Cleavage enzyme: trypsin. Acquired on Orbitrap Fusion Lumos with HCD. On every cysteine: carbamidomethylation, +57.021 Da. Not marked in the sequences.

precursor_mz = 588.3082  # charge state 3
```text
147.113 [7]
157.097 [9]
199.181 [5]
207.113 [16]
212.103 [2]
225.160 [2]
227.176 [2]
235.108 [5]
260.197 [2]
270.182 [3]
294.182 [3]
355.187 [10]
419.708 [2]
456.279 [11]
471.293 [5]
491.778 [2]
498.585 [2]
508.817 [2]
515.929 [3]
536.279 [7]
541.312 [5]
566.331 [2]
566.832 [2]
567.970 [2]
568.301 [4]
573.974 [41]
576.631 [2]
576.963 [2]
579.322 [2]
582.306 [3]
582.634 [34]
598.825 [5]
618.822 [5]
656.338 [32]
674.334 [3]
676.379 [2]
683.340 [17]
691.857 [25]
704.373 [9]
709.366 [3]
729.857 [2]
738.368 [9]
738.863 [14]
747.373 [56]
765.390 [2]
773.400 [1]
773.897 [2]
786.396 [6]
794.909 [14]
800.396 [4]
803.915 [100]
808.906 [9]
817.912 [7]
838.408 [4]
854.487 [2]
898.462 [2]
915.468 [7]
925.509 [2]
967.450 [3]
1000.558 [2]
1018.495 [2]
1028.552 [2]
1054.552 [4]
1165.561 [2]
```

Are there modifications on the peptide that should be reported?
Yes, modified as follows: carbamylation on the N-terminus.

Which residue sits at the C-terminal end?
Lysine, i.e. K.

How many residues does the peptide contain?
A total of 14 residues.

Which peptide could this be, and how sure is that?
(+43.01)-ILQERIEEMRTSSK 85%

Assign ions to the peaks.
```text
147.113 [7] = y1
157.097 [9] = b1
199.181 [5] = none
207.113 [16] = none
212.103 [2] = none
225.160 [2] = none
227.176 [2] = none
235.108 [5] = none
260.197 [2] = none
270.182 [3] = b2
294.182 [3] = none
355.187 [10] = y6++
419.708 [2] = y7++
456.279 [11] = none
471.293 [5] = none
491.778 [2] = none
498.585 [2] = y12+++
508.817 [2] = none
515.929 [3] = none
536.279 [7] = y13+++
541.312 [5] = none
566.331 [2] = none
566.832 [2] = none
567.970 [2] = none
568.301 [4] = none
573.974 [41] = none
576.631 [2] = none
576.963 [2] = none
579.322 [2] = none
582.306 [3] = precursor-H2O+++
582.634 [34] = precursor-NH3+++
598.825 [5] = none
618.822 [5] = y10++
656.338 [32] = none
674.334 [3] = y11-H2O++
676.379 [2] = none
683.340 [17] = y11++
691.857 [25] = none
704.373 [9] = none
709.366 [3] = y6
729.857 [2] = none
738.368 [9] = y12-H2O++
738.863 [14] = y12-NH3++
747.373 [56] = y12++
765.390 [2] = b12++
773.400 [1] = none
773.897 [2] = none
786.396 [6] = none
794.909 [14] = y13-H2O++
800.396 [4] = b13-NH3++
803.915 [100] = y13++
808.906 [9] = b13++
817.912 [7] = none
838.408 [4] = y7
854.487 [2] = none
898.462 [2] = none
915.468 [7] = none
925.509 [2] = b7
967.450 [3] = y8
1000.558 [2] = none
1018.495 [2] = none
1028.552 [2] = none
1054.552 [4] = b8
1165.561 [2] = none
```